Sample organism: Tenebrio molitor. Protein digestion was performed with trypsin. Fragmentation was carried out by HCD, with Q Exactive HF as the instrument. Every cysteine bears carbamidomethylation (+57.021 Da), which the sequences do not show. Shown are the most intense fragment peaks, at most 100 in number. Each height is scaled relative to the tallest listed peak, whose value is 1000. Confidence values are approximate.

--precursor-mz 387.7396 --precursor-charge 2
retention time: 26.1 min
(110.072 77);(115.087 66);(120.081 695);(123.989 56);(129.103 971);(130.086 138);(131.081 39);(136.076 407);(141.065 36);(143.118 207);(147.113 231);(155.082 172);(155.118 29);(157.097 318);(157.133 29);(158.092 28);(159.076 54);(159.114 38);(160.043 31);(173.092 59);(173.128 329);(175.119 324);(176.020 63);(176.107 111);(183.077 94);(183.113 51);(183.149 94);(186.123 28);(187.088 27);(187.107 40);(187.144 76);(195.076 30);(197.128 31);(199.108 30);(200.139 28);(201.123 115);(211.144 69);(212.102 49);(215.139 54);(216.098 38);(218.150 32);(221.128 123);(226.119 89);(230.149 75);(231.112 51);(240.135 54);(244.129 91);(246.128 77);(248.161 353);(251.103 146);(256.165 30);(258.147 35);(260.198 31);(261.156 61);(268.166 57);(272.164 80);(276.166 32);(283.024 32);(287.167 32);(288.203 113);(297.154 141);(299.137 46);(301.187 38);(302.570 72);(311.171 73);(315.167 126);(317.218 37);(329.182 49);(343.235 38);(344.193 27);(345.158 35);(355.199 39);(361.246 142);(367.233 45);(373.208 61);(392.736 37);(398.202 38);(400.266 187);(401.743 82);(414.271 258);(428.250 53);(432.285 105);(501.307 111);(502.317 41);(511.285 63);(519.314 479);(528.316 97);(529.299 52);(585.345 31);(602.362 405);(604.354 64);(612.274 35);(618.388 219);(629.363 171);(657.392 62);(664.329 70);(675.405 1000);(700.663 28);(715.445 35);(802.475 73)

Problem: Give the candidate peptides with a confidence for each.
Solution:
1. VGVSALTK, high

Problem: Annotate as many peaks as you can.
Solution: {"129.103": "a2", "130.086": "y1-NH3", "147.113": "y1", "157.097": "b2", "226.119": "internal GVS-H2O", "230.149": "y2-H2O", "240.135": "internal VSA-H2O", "244.129": "internal GVS", "248.161": "y2", "256.165": "b3", "258.147": "internal VSA", "315.167": "internal GVSA", "343.235": "y3-H2O", "361.246": "y3", "373.208": "internal SALT", "414.271": "y4-H2O", "432.285": "y4", "501.307": "y5-H2O", "519.314": "y5", "618.388": "y6", "657.392": "y7-H2O", "675.405": "y7"}

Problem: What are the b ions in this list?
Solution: b2 and b3.

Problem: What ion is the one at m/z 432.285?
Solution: The peak at m/z 432.285 belongs to y4, i.e. the last 4 residues (ALTK), charge 1+.

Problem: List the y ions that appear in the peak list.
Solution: y1, y2, y3, y4, y5, y6 and y7.

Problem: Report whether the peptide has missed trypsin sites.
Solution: No.